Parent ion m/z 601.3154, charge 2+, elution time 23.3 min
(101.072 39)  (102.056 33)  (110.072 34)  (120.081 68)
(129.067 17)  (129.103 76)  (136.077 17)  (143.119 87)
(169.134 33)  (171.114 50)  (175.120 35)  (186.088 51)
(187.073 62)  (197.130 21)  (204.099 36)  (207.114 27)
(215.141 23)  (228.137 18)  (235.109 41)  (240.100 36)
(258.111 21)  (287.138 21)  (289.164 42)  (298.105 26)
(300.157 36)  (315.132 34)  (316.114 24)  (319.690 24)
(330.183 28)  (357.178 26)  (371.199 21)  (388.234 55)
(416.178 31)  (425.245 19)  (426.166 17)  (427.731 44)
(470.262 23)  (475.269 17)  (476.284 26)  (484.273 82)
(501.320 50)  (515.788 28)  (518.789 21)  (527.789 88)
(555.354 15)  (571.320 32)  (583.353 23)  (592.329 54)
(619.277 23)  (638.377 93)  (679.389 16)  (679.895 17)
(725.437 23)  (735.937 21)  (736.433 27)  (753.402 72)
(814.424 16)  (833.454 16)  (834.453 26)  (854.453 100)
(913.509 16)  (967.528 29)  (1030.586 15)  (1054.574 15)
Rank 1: AVGELLTGQEQG
Assignment confidence: 0.90
Molecular formula: C50H84N14O20
Precursor mass error: +14.6 ppm
Bonds covered: 6 of 11
Source protein: cysteine-S-conjugate beta-lyase (DEACI_1567, A0A8S0WG61)
Position in protein: 386-397
Measured neutral mass: 1200.616 Da
Stretches of unproven order: A1-V2, T7-E10, Q11-G12
Identified fragments: immonium Q = 101.072, immonium E = 102.056, a2+ = 143.119, b2+ = 171.114, y2-H2O+ = 186.088, y2-NH3+ = 187.073, y2+ = 204.099, b3+ = 228.137, y3-H2O+ = 315.132, y3-NH3+ = 316.114, b4+ = 357.178, b5+ = 470.262, a6+ = 555.354, b6+ = 583.353, y6+ = 619.277
Probable second peptide in the scan: FSLTDHLVGGR, charge 2, m/z 601.32; its peaks: y1+ = 175.120, b2+ = 235.109, y3+ = 289.164, y4+ = 388.234, y5+ = 501.320, y6+ = 638.377, y7+ = 753.402, y8+ = 854.453, y10+ = 1054.574

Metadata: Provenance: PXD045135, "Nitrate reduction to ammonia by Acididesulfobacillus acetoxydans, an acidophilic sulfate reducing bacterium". Origin (species): Acididesulfobacillus acetoxydans. Conditions of this sample: strain: DSM 29876; material: cells; medium: anoxic basal medium with glycerol and yeast extract; time: mid-exponential phase; treatment: sulfate as electron acceptor (20 mM sulfate). The peptides result from digestion with trypsin. MS instrument: Orbitrap Exploris 480 | fragmentation: HCD.